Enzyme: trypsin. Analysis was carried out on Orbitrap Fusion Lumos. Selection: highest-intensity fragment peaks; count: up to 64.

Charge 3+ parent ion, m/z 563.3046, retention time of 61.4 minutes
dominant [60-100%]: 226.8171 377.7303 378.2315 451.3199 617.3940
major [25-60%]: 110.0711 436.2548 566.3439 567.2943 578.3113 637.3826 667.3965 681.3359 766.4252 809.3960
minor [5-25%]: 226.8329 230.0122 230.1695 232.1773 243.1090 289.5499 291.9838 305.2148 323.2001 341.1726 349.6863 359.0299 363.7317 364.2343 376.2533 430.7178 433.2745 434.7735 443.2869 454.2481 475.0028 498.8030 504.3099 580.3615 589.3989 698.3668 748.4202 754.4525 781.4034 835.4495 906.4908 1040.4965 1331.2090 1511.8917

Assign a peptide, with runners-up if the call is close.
{"[TMTpro]-MMNQIEADK[TMTpro]": 0.99}

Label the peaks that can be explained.
305.2148	cleaved tag
436.2548	b1
451.3199	y1
566.3439	y2
567.2943	b2
637.3826	y3
681.3359	b3
748.4202	y4-18
766.4252	y4
781.4034	a4
809.3960	b4

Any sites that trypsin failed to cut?
Count: 0.

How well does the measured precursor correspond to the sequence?
Using the theoretical m/z of 563.3049, one obtains an error of -0.6 ppm.

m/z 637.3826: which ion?
Ion y3 is the peak at m/z 637.3826: the last 3 residues (ADK), charge 1+.